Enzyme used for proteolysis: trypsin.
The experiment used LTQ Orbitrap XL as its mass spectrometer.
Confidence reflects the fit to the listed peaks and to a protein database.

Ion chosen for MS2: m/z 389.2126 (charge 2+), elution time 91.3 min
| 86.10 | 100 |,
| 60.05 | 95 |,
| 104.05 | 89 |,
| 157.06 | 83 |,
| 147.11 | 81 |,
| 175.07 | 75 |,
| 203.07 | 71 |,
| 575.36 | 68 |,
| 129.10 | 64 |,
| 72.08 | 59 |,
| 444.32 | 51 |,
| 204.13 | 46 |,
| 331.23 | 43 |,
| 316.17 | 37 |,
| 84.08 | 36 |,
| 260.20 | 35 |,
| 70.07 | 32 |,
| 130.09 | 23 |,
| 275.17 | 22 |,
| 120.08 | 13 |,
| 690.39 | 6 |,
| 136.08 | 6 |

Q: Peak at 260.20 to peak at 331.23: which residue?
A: The difference is 71.03, which corresponds to alanine (A), residue mass 71.04.

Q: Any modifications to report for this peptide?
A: No modifications to list.

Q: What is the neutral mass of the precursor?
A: By the relation M = (m/z − 1.00728) × 2, M is 776.411 Da.

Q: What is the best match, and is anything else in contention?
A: SDMLALK 99%

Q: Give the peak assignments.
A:
mz,ion
147.11,y1
260.20,y2
331.23,y3
444.32,y4
575.36,y5
690.39,y6
203.07,b2
129.10,y1-H2O
130.09,y1-NH3
60.05,a1
175.07,a2
316.17,internal MLA
84.08,Imm-K-NH3
86.10,Imm-L/I
104.05,Imm-M